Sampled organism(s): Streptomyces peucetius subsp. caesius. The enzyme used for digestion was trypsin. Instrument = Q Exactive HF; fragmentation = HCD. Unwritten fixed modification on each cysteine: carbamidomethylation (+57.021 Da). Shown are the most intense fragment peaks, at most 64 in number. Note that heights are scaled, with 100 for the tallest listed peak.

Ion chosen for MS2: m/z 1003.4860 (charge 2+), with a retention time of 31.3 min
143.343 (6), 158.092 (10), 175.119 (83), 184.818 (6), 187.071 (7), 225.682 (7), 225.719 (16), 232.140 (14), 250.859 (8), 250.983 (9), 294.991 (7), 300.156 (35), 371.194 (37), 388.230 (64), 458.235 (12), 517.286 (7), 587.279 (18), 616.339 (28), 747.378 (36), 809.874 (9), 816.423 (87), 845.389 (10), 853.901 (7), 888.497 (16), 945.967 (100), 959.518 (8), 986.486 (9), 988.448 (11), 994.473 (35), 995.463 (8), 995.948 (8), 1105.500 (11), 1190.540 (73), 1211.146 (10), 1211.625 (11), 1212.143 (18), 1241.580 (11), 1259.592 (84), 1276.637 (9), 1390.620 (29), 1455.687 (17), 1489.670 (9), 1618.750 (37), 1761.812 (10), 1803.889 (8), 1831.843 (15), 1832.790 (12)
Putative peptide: DAIAYGRPGSSDAEVEAAAR
Probability correct: 99%
Could also be: -
Modified residues: none
Intensity explained: 77%
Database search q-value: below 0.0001
What each peak is:
m/z 158.092: y1-NH3
m/z 175.119: y1
m/z 187.071: b2
m/z 300.156: b3
m/z 371.194: b4
m/z 388.230: y4
m/z 616.339: y6
m/z 747.378: b7
m/z 809.874: b16 2+
m/z 816.423: y8
m/z 845.389: b17 2+
m/z 853.901: y17 2+
m/z 945.967: y19 2+
m/z 994.473: parent-H2O 2+
m/z 1105.500: y11
m/z 1190.540: b12
m/z 1241.580: y13-H2O
m/z 1259.592: y13
m/z 1390.620: b14
m/z 1455.687: y15-NH3
m/z 1489.670: b15
m/z 1618.750: b16
m/z 1831.843: b19